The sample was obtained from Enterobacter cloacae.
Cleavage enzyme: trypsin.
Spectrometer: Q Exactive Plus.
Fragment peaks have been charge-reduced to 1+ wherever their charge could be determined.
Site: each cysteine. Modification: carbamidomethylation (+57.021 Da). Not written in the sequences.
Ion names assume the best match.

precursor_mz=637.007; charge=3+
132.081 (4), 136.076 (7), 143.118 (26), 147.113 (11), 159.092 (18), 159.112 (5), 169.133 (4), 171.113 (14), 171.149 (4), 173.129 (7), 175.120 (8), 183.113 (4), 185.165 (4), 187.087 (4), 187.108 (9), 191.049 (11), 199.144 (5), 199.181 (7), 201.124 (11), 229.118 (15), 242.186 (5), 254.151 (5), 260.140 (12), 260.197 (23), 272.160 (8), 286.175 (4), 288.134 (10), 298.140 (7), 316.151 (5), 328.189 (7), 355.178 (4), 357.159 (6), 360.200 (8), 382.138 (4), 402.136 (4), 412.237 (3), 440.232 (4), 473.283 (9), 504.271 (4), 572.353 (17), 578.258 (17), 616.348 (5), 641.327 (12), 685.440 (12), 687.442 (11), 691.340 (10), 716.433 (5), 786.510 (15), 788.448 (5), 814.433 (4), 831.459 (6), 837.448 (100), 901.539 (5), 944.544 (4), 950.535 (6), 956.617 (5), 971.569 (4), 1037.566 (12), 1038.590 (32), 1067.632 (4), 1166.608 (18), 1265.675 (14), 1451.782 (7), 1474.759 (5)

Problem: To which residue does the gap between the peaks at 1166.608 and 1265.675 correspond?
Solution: Here the gap is 99.067, a match for valine (V) with its residue mass of 99.068.

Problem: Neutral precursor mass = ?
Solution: Applying (m/z − 1.00728) × 3 yields 1907.999 Da.

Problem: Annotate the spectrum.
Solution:
* 143.118 = a2+
* 147.113 = y1+
* 159.092 = Imm-W
* 159.112 = internal SV-CO
* 171.113 = b2+
* 171.149 = internal VV-CO
* 173.129 = internal SI-CO
* 183.113 = internal SI-H2O
* 187.108 = internal SV
* 199.144 = internal VV
* 201.124 = internal SI
* 229.118 = internal VE
* 242.186 = y2-H2O+
* 254.151 = b3-H2O+
* 260.140 = internal TW-CO
* 260.197 = y2+
* 272.160 = b3+
* 286.175 = internal SVV
* 288.134 = internal TW
* 298.140 = internal VES-H2O
* 316.151 = internal VES
* 328.189 = internal VVE
* 382.138 = internal HED
* 440.232 = b4-H2O+
* 504.271 = y4+
* 578.258 = internal PVHED
* 641.327 = y5+
* 691.340 = internal PVHEDI
* 837.448 = y7+
* 950.535 = y8+
* 1037.566 = y9+
* 1166.608 = y10+
* 1265.675 = y11+
* 1451.782 = y13+

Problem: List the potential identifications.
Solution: GLTWSVVESIPVHEDIK, probability 0.99

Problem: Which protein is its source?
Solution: Mannonate dehydratase (uxuA, A0AA42U8L0), residues 56 to 72; number of other genes with the same peptide: 1.

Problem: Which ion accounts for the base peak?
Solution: Ion: y7+. m/z: 837.448. Corresponds to the last 7 residues (PVHEDIK), charge 1+.

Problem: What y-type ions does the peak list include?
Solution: y1, y2, y4, y5, y7, y8, y9, y10, y11 and y13.